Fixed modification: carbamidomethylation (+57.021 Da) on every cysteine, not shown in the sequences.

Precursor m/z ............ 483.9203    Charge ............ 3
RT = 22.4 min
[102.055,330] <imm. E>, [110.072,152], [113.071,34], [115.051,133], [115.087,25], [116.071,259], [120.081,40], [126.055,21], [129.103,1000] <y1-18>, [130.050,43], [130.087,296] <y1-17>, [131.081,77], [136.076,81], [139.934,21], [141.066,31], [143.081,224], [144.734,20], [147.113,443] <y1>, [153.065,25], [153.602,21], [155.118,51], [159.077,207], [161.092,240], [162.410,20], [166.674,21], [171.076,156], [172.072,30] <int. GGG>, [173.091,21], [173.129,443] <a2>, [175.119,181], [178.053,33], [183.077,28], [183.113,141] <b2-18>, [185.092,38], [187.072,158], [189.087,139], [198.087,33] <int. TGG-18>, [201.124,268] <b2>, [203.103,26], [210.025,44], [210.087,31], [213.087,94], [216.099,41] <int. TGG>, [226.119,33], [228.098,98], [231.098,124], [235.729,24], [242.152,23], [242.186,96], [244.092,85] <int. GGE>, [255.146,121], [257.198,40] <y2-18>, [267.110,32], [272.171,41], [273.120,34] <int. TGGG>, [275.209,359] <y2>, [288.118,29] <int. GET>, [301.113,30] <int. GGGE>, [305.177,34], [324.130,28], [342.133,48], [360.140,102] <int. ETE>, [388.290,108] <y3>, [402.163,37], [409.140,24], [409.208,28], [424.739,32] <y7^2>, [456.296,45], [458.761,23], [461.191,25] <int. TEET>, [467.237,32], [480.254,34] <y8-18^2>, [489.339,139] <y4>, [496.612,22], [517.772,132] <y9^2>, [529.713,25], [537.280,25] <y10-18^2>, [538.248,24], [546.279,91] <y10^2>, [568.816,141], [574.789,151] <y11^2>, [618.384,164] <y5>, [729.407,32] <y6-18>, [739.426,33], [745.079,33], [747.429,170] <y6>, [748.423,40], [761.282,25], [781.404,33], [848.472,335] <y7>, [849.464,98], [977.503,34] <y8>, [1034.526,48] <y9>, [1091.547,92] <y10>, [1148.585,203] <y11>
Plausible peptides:
  ISTGGGETEETLKK [99%]
Mods: none; Chemical formula: C60H104N16O25; Calculated mass: 1448.7359 Da; Explained intensity: 58%; Bonds covered: 12 of 13; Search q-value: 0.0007; Species: Homo sapiens; Residues whose order the peaks leave open: I1-S2

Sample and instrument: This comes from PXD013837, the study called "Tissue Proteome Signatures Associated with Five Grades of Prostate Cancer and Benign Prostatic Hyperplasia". The biological material was derived from Homo sapiens. Conditions of this sample: material: prostate tissue; clinical group: benign prostatic hyperplasia. The digest was prepared with trypsin. Acquired on Q Exactive with HCD.